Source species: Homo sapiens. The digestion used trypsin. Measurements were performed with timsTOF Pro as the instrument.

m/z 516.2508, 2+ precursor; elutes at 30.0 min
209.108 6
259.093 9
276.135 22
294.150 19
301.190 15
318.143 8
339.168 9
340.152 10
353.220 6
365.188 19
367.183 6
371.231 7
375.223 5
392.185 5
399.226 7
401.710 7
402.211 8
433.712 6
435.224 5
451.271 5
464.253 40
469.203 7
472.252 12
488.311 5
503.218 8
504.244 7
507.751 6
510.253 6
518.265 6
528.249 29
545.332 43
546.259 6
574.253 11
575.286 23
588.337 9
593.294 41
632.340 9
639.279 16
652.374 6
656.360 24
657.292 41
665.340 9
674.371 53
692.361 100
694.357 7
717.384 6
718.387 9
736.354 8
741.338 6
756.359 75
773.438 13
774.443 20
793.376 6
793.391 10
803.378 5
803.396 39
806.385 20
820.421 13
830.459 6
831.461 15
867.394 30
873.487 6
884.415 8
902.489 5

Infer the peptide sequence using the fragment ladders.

A precursor at m/z 516.2508 with charge 2+ means a neutral mass of 1030.487 Da.

y series | from C-terminus | start H2O + H+ (19.018):
y2 294.150: +275.132 = a gap consistent with F + Q, or K + M(+15.99)
y3 365.188: +71.038 = A
y4 528.249: +163.061 = Y
y5 657.292: +129.043 = E
y6 756.359: +99.067 = V
y7 884.415: +128.056 = Q
What is left from the last y ion to MH+: 147.08 = F

b series, N-terminal end first, starting from the mass of a proton (1.007):
b2 276.135: +275.128 = a gap consistent with F + Q, or K + M(+15.99)
b4 504.244: +228.109 = a gap consistent with D + L/I, or E + V, or M + P

Reading, N- to C-terminus: FQVEYA[275.132 Da] (unresolved stretches are given as masses).

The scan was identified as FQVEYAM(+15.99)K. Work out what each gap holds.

275.132 Da is M(+15.99)K, whose residues add up to 275.130.
Its calculated mass is 1030.479 Da, and the precursor gives 1030.487.

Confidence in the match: secure
Identified fragments: y6-64 692.361, y6 756.359, y5 657.292, y5-64 593.294, y4-64 464.253, y7-17 867.394, y4 528.249, b2 276.135, y3 365.188, y2 294.150, y5-18 639.279, y3-64 301.190, y7-64 820.421, y7 884.415, b4 504.244, y7-18^2 433.712, int VEY 392.185